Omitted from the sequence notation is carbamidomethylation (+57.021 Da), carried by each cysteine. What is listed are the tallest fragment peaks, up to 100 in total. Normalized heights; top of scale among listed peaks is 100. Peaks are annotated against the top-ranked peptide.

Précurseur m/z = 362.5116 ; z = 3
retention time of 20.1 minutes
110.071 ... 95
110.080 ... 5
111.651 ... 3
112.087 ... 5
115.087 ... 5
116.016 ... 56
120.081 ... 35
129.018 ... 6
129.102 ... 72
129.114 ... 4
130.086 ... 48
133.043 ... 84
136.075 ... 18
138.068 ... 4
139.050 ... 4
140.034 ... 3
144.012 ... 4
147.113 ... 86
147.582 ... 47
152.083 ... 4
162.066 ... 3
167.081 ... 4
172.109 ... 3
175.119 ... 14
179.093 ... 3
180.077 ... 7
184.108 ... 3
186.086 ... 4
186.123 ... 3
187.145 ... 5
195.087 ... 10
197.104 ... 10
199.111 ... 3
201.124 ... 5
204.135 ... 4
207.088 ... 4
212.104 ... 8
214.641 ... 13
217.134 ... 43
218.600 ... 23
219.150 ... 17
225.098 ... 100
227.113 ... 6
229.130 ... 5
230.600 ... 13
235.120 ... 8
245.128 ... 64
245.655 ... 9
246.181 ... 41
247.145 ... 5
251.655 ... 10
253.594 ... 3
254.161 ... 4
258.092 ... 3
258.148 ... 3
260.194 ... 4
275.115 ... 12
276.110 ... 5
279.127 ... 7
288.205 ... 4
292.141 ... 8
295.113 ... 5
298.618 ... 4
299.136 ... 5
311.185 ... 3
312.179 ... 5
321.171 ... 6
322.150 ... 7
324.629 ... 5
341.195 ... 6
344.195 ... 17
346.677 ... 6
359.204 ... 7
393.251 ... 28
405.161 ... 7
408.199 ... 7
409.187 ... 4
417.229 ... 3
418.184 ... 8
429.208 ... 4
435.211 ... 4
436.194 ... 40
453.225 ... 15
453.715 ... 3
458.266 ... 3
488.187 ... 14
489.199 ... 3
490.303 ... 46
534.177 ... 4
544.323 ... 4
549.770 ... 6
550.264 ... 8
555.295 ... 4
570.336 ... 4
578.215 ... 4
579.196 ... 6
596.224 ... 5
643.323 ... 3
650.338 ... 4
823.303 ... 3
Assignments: 225.098 (b2), 110.071 (H immonium), 147.113 (y1), 133.043 (C(cam) immonium), 129.102 (y1-H2O), 245.128 (int PF), 130.086 (y1-NH3), 490.303 (y4), 217.134 (int PF-CO), 246.181 (y2), 436.194 (b4), 120.081 (F immonium), 393.251 (y3), 218.600 (b4++), 344.195 (int PFV), 219.150 (int FV-CO), 197.104 (a2), 245.655 (y4++), 418.184 (b4-H2O), 212.104 (int PN), 405.161 (int CPF), 322.150 (b3), 408.199 (a4), 579.196 (b5-NH3), 299.136 (int SPN), 247.145 (int FV), 596.224 (b5), 650.338 (y5), 578.215 (b5-H2O), 207.088 (b2-H2O), 298.618 (b5++), 258.092 (int CP), 184.108 (int PN-CO)
Proposed peptide: HSPNCPFVK (almost certain, 99%)
Modified residues: only the fixed ones
Elemental formula: C48H72N14O13S
Calculated monoisotopic mass: 1084.5124 Da
Precursor error: +0.5 ppm
Backbone bonds with an ion: 7 of 8
Source protein: Dual E2 ubiquitin-conjugating enzyme/E3 ubiquitin-protein ligase BIRC6 (BIRC6, Q9NR09)
Residues: 351-359
Protein's organism: Homo sapiens
Precursor neutral mass: 1084.513 Da

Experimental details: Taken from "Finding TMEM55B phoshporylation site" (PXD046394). Source species: Homo sapiens. Cleaved with trypsin. Fragmentation by HCD; spectra measured on Orbitrap Fusion Lumos.